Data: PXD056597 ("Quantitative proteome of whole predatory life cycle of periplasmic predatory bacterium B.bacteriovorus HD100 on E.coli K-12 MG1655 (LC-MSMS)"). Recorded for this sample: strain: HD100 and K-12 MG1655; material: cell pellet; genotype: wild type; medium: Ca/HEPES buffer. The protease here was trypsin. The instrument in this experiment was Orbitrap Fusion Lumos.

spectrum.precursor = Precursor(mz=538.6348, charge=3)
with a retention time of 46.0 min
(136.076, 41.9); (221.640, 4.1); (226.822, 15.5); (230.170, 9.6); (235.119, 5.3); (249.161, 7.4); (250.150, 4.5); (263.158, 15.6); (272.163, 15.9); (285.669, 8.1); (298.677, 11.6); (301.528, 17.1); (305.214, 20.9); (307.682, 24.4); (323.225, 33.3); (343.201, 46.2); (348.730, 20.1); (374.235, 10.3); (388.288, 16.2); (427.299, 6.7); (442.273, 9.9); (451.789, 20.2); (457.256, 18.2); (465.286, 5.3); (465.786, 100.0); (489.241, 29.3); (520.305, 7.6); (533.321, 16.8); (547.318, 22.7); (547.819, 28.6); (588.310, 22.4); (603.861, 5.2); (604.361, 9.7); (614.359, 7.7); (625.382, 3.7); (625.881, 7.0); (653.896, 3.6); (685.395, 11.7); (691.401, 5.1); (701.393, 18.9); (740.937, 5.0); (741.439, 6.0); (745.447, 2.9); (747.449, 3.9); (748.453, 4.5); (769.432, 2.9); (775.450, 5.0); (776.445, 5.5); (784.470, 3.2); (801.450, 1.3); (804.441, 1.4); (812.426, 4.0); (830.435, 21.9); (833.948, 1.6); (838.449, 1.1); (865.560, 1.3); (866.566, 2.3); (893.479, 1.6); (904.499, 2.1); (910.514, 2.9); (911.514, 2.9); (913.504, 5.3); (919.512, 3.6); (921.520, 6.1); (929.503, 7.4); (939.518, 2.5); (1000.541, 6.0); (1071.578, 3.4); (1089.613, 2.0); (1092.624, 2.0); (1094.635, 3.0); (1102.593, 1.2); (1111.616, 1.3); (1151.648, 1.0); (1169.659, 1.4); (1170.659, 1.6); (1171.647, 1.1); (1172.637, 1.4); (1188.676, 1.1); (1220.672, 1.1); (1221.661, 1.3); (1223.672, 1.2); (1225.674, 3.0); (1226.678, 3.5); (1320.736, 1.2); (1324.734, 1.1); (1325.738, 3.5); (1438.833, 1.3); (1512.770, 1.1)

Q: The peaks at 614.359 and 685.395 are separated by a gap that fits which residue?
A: The gap amounts to 71.036; the matching residue is alanine (A) at residue mass 71.037.

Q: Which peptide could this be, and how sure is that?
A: [TMTpro]-HTAAVELVGAGER - 99%

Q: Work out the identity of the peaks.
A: 221.640 = b1++; 263.158 = b2-H2O++; 272.163 = b2++; 298.677 = b3-H2O++; 305.214 = intact tag; 307.682 = b3++; 343.201 = b4++; 442.273 = b1; 457.256 = b6++; 489.241 = y5; 588.310 = y6; 614.359 = b3; 685.395 = b4; 701.393 = y7; 784.470 = b5; 812.426 = y8-H2O; 830.435 = y8; 913.504 = b6; 929.503 = y9; 1000.541 = y10; 1071.578 = y11

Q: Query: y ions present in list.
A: y5, y6, y7, y8, y9, y10 and y11.